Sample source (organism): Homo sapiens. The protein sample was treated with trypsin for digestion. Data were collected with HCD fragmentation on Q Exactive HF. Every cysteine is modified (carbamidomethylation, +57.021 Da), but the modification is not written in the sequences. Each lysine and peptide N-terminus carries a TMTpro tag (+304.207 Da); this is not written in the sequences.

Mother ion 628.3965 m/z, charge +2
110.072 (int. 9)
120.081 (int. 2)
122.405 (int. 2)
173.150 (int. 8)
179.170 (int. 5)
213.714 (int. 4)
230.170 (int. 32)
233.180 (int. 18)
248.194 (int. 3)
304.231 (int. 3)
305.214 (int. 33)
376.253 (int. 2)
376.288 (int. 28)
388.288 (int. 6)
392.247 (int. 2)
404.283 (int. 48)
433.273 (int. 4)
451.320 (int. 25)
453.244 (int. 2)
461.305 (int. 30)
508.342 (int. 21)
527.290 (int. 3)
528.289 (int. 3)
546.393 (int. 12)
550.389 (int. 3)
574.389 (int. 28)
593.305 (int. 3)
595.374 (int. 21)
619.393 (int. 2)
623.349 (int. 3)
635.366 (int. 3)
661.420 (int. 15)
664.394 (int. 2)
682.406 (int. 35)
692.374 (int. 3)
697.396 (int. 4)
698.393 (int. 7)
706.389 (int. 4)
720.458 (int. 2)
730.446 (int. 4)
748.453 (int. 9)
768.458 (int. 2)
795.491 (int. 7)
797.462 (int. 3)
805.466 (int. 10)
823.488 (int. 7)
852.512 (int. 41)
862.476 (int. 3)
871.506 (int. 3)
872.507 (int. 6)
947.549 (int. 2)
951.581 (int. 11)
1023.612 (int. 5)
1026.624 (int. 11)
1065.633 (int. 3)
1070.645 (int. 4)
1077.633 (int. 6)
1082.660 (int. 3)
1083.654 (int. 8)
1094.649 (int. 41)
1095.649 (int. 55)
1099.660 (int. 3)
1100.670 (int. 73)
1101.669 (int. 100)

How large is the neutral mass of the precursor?
Applying (m/z − 1.00728) × 2 yields 1254.778 Da.

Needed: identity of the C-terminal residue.
K (lysine).

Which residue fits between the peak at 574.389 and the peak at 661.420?
Observed difference: 87.031. Matching residue: serine (S). Residue mass: 87.032.

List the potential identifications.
{"VGISSGK": 0.99}

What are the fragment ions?
305.214 = tag ion, 376.288 = a1, 404.283 = b1, 451.320 = y1, 461.305 = b2, 508.342 = y2, 546.393 = a3, 574.389 = b3, 595.374 = y3, 619.393 = p-H2O^2+, 661.420 = b4, 664.394 = y4-H2O, 682.406 = y4, 720.458 = a5, 730.446 = b5-H2O, 748.453 = b5, 795.491 = y5, 852.512 = y6

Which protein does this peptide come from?
CCA tRNA nucleotidyltransferase 1, mitochondrial (TRNT1, Q96Q11), residues 396 to 402.

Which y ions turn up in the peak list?
y1, y2, y3, y4, y5 and y6.

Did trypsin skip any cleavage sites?
There are none.

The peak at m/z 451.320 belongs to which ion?
At m/z 451.320: y1, corresponding to the last residue (K), charge 1+.